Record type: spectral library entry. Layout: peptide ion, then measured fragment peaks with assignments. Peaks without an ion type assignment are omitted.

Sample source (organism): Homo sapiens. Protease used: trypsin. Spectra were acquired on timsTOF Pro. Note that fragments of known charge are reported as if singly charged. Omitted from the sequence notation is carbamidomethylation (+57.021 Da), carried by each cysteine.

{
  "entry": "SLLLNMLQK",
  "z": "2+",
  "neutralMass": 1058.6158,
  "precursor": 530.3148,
  "productMz": [341.220, 359.172, 373.189, 388.256, 430.259, 502.268, 519.300, 633.340, 746.423, 859.509],
  "rel_int": [120, 109, 37, 108, 94, 35, 64, 478, 446, 1000],
  "annotation": ["internal LLN", "internal LNM", "internal MLQ", "y3+", "y7++", "y4-NH3+", "y4+", "y5+", "y6+", "y7+"]
}
Confidence: 99%